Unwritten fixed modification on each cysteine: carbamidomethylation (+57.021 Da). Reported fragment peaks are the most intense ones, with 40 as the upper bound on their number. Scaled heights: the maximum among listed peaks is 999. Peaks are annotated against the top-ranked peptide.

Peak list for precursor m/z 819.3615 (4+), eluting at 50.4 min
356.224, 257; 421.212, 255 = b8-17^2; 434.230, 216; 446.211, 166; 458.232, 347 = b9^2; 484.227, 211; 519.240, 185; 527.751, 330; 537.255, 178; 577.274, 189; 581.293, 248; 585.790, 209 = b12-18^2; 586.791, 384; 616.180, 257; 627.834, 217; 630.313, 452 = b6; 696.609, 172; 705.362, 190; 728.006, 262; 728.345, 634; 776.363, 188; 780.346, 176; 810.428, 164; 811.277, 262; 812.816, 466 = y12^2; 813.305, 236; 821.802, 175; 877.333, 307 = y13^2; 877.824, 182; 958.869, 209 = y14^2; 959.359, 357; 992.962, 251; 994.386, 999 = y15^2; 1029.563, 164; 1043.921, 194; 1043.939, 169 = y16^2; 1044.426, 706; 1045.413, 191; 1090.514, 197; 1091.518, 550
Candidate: NPITGFGK(+43.01)GSSVVAYEGQSWHDYCFHCK
Confidence: less likely
Lower-ranked matches: none
Measured neutral mass: 3273.417 Da

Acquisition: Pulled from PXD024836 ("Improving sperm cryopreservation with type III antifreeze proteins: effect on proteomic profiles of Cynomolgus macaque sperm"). Enzyme: trypsin. These spectra were measured on timsTOF Pro.